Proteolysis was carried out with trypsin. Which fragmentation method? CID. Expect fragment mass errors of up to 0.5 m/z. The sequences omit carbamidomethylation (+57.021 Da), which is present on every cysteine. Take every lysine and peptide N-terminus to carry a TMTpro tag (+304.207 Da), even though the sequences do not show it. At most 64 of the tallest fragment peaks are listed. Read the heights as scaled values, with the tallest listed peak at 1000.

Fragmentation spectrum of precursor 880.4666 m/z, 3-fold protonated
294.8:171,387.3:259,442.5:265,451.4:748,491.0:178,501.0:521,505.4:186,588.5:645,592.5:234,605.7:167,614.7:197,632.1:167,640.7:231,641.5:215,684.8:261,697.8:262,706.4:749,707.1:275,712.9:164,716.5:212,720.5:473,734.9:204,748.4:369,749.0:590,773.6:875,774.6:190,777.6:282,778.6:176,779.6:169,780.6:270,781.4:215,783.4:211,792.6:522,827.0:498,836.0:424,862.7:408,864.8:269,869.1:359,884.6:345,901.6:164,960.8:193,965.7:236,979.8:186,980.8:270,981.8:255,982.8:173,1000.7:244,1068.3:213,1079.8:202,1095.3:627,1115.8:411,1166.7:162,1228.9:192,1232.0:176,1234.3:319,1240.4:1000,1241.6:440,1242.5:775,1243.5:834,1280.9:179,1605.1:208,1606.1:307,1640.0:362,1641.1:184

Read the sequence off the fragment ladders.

The precursor ion (m/z 880.4666, charge 3+) has a neutral mass of 2638.378 Da.

y-ion ladder, read starting at the C-terminus, from H2O plus a proton (19.018):
y1 451.4: +432.4 = K(+304.21)
y2 588.5: +137.1 = H
y? 716.5: +128.0 = a gap that could be Q, or A + G
y? 773.6: +57.1 = G
y? 901.6: +128.0 = Q
y? 1000.7: +99.1 = V
y? 1115.8: +115.1 = D
y? 1228.9: +113.1 = L/I
From the end of the y ladder to the whole peptide (MH+): 1410.5 = a gap that this step does not resolve

The b series is read from the N-terminus and starts from a proton (1.007):
b2 505.4: +504.4 = a gap that could be A + E, or L/I + S, or T + V, after taking off the terminal +304.21
b3 592.5: +87.1 = S
b4 720.5: +128.0 = Q
b5 777.6: +57.1 = G
b7 965.7: +188.1 = a gap that could be G + M, or S + T
b8 1079.8: +114.1 = N
b9 1166.7: +86.9 = S
b10 1280.9: +114.2 = N
b? 1640.0: +359.1 = a gap that this step does not resolve

Across the two ladders, b 1280.9 to the complement of y 1228.9: 130.6 = M

The steps fix <gap 504.4>SQG<gap 188.1>NSNMLDVQG<gap 128.0>HK, where a mass stands for residues that they leave open. Mass does not tell L from I, so L stands for either.

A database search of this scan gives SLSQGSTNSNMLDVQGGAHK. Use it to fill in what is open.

Gap 504.4 -> [TMTpro]-SL (504.323)
Gap 188.1 -> ST (188.080)
Gap 128.0 -> GA (128.059)
Calculated mass 2638.363 Da; observed 2638.378 Da.

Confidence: confident, 99%
Peak identities: 294.8 -> y2(2+), 387.3 -> y5(2+), 451.4 -> y1, 501.0 -> y7(2+), 505.4 -> b2, 588.5 -> y2, 592.5 -> b3, 632.1 -> b10-H2O(2+), 640.7 -> y16(3+) or b10(2+), 706.4 -> b11(2+), 716.5 -> y4, 720.5 -> b4, 773.6 -> y5, 774.6 -> y5 13C, 777.6 -> b5, 778.6 -> b5 13C, 884.6 -> y6-NH3, 901.6 -> y6, 960.8 -> y16(2+), 965.7 -> b7, 1000.7 -> y7, 1068.3 -> y18(2+), 1079.8 -> b8, 1095.3 -> b19(2+), 1115.8 -> y8, 1166.7 -> b9, 1228.9 -> y9, 1280.9 -> b10, 1640.0 -> b13, 1641.1 -> b13 13C